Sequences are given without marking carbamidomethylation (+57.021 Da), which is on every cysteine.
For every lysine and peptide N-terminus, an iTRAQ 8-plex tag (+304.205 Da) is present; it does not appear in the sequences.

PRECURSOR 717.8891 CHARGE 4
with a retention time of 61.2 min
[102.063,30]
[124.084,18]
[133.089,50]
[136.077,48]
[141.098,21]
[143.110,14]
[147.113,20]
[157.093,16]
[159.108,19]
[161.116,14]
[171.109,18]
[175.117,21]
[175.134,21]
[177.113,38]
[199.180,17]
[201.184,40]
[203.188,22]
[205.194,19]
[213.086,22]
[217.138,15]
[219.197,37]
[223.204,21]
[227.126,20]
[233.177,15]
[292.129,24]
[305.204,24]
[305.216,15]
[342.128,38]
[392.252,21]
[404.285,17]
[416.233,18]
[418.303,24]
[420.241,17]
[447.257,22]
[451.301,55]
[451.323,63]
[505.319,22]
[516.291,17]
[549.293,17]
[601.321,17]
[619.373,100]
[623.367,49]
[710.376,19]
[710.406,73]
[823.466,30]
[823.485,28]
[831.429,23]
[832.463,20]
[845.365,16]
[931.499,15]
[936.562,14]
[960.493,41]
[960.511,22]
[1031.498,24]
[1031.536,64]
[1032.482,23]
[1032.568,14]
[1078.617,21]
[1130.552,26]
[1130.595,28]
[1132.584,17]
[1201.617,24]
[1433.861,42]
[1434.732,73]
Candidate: SINPDEAVAYGAAVQAAILSGDK
Certainty: confident, 99%
Chemical formula: C112[13C]14H206N32[15N]2O41 | Calculated monoisotopic mass: 2867.5490 Da | Share of listed intensity explained: 36% | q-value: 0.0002 | Protein match: Heat shock protein family A (Hsp70) member 8 (HSPA8, A0ABI7YYV4) | Residues: 371-393 | Protein's organism: Felis catus | Order taken from the database: P4-E6, Y10-A17, G21-D22
What each peak is: 451.323: y1+, 623.367: y3+, 710.406: y4+, 823.485: y5+, 936.562: y6+, 392.252: b1+, 505.319: b2+, 619.373: b3+, 960.493: b6+, 1031.536: b7+, 1130.595: b8+, 1201.617: b9+, 292.129: int. AYG, 342.128: int. PDE, 136.077: immonium Y, 305.216: cleaved tag

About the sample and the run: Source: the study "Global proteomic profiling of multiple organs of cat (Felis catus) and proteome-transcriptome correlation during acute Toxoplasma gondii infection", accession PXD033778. Source organism: Felis catus. Sample details: time: 7 days post-infection. Proteins were digested with trypsin. The mass spectrometer used for acquisition was TripleTOF 5600.